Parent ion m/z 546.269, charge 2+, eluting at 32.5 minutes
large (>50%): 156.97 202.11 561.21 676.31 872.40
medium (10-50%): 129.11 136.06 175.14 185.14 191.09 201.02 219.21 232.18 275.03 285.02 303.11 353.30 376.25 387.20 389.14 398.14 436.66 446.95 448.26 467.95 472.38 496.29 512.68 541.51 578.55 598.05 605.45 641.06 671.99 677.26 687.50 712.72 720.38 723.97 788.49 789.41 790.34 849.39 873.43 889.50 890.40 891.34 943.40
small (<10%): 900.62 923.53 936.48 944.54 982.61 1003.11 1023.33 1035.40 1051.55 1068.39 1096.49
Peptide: SNTLDITDGR [high]
Modified residues: none
Elemental formula: C43H74N14O19
Monoisotopic mass: 1090.5255 Da
Intensity explained: 39%
Cleavages seen: 7 of 9
Neutral mass: 1090.523 Da
Interpreted peaks:
y1	175.14
b2-NH3	185.14
b2	202.11
y2	232.18
a3	275.03
b3	303.11
b4-H2O	398.14
y4	448.26
y5	561.21
y6	676.31
y6 isotope	677.26
y7	789.41
y7 isotope	790.34
y8	890.40
y8 isotope	891.34

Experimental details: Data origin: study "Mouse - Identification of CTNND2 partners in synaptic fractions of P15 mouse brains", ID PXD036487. Biological source: Mus musculus. Peptides were generated by digestion with trypsin. Spectra were recorded on Orbitrap Fusion using HCD fragmentation. The fragment scans are low resolution (about ±0.5 m/z).